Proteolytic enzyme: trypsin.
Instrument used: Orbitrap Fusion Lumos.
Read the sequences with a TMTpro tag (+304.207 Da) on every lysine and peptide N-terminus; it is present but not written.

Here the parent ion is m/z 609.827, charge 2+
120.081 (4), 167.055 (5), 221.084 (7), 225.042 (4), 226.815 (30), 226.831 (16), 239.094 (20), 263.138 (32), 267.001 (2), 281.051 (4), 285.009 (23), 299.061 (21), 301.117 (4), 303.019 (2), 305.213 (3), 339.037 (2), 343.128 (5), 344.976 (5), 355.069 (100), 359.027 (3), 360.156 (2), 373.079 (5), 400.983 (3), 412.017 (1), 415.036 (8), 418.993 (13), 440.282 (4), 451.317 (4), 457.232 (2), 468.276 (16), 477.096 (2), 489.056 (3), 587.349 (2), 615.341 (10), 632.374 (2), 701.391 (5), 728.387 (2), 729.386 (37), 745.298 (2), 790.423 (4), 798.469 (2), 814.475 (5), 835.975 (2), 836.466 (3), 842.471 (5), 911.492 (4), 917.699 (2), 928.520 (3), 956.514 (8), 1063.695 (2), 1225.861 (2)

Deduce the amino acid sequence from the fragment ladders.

Precursor m/z = 609.827, charge = 2+, neutral mass = 1217.639 Da.

b series (read from the N-terminus; start 1.007, a proton):
b1 468.276: +467.269 = Y with the terminal +304.21
b2 615.341: +147.065 = F
b3 729.386: +114.045 = N
b4 842.471: +113.085 = L/I
b5 956.514: +114.043 = N
Remainder from the last b ion to MH+ minus water: 244.12 = a gap that may be F + P, or L/I + M (this step gives no order)

Partial sequence: YFNLN[gap 244.12]. Leu and Ile weigh the same, so both are written L.

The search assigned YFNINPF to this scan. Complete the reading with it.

PF accounts for the 244.12 gap (calc. 244.121).
Calculated mass 1217.641 Da; observed 1217.639 Da.

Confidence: fairly high, 95%
Annotation: 120.081 is imm F; 263.138 is y2; 305.213 is cleaved tag; 360.156 is y3-NH3; 440.282 is a1; 468.276 is b1; 587.349 is a2; 615.341 is b2; 701.391 is a3; 729.386 is b3; 814.475 is a4; 842.471 is b4; 928.520 is a5; 956.514 is b5